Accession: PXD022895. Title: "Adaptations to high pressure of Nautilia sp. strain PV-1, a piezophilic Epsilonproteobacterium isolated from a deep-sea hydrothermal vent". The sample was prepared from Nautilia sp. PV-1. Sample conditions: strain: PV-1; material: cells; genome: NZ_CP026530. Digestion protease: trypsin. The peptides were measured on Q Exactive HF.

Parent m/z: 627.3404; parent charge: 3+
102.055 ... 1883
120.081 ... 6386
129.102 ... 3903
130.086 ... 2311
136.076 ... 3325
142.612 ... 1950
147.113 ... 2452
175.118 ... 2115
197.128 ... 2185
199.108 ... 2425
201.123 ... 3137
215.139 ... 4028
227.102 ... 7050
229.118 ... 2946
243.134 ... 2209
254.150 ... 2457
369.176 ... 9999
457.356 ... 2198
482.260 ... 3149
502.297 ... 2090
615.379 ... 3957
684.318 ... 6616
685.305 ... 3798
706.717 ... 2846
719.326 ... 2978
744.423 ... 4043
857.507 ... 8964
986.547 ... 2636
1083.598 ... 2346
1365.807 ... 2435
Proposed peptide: [+26.0157]-INDLSDLPEIELNQIK
Assignment confidence: probable
Other candidates: none close
Modified residues: an acetaldehyde adduct on the N-terminus | Error: +2.9 ppm | Explained intensity: 72% | Backbone bonds with an ion: 11 of 15 | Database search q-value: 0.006 | Order taken from the database: I1-N2, S5-D6, N13-I15
Identified fragments: E immonium (102.055), y_1-H2O (129.102), y_1-NH3 (130.086), y_1 (147.113), internal PE-CO (199.108), internal LS (201.123), internal EI-CO (215.139), internal PE (227.102), internal DL (229.118), internal EI (243.134), b_2 (254.150), b_3 (369.176), b_4 (482.260), y_4 (502.297), y_5 (615.379), b_6 (684.318), y_6 (744.423), y_7 (857.507), y_8 (986.547), y_9 (1083.598)